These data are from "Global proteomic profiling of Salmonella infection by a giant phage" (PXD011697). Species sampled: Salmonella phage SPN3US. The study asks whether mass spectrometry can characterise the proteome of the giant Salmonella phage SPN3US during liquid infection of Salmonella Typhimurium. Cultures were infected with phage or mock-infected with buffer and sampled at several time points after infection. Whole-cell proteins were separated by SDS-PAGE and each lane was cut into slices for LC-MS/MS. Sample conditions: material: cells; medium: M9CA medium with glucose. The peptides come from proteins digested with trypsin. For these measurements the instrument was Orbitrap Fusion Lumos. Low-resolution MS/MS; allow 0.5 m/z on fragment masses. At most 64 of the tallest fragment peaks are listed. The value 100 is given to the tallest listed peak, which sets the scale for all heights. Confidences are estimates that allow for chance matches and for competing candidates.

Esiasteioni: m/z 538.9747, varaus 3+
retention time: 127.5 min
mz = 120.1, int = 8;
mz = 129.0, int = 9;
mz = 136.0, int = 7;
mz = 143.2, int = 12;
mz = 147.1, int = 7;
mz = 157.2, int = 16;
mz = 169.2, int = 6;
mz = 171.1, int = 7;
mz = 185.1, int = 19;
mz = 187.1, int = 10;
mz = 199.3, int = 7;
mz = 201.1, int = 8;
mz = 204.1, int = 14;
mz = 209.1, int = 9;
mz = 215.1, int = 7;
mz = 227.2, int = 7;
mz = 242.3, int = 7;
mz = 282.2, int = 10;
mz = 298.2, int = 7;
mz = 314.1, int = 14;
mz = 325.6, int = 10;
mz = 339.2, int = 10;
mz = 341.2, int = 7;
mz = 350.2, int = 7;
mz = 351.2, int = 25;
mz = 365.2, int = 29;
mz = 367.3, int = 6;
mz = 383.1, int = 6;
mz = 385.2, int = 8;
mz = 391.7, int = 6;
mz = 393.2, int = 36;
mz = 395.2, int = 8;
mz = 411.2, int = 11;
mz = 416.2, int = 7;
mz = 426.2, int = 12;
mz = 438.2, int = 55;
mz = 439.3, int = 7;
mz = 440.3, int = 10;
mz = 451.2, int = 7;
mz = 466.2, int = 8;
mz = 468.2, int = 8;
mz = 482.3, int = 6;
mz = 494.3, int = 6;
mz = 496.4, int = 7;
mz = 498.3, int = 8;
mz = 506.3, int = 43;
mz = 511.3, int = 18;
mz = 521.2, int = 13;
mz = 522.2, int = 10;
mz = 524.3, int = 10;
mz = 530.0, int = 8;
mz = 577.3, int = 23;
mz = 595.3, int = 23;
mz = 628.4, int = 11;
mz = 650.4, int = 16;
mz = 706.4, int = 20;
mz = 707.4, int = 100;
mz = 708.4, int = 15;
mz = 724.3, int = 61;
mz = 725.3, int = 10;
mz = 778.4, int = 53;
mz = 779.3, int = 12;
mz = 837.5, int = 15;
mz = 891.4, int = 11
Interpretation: EPAILAEIAGIVSFGK 99%
Mods: none | Calculated monoisotopic mass: 1613.9029 Da | Matched intensity: 63% | Backbone bonds with an ion: 11 of 15 | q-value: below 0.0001 | Precursor neutral mass: 1613.902 Da
Explained peaks:
147.1: y1
204.1: y2
351.2: y3
438.2: y4
650.4: y6
325.6: y6(2+)
707.4: y7
778.4: y8
891.4: y9
411.2: b4
524.3: b5
595.3: b6
724.3: b7
837.5: b8
706.4: b14(2+)
129.0: y1-H2O
187.1: y2-NH3
209.1: b2-H2O
393.2: b4-H2O
506.3: b5-H2O
577.3: b6-H2O
120.1: imm. F
439.3: y4 iso1
708.4: y7 iso1
725.3: b7 iso1
779.3: y8 iso1